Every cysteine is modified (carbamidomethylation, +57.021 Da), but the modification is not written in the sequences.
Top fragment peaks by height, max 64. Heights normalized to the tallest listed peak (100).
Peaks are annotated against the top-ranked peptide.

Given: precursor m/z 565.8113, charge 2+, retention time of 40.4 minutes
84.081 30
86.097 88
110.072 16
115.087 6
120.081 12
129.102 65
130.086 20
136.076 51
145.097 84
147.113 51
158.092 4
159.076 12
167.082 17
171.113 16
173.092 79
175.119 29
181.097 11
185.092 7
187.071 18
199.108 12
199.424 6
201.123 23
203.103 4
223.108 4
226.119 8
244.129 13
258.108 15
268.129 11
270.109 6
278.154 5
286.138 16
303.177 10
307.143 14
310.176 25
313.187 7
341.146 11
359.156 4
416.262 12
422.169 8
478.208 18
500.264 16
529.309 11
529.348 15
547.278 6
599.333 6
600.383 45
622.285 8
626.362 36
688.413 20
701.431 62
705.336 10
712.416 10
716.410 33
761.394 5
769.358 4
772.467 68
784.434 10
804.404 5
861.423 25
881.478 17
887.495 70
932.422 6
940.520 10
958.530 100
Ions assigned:
L/I immonium 86.097
a2 145.097
y1-NH3 158.092
internal AD-CO 159.076
b2 173.092
y1 175.119
internal AD 187.071
b3-H2O 226.119
b3 244.129
internal AAD 258.108
y2 303.177
b4-H2O 341.146
b4 359.156
y3 416.262
y4 529.348
y5 600.383
y6 701.431
y7 772.467
y8 887.495
y9-H2O 940.520
y9 958.530
Putative peptide: TAADATALLQR
ID confidence: high
Lower-ranked matches: none
Modified residues: none
Elemental formula: C47H83N15O17
Calculated monoisotopic mass: 1129.6091 Da
Mass error: -1.0 ppm
Intensity explained: 52%
Cleavages seen: 9 of 10
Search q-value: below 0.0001

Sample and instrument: organism=Schistosoma mansoni. Conditions of this sample: material: esophageal fragment; time: adult, 45 days after mouse infection. Proteins were subjected to digestion with trypsin.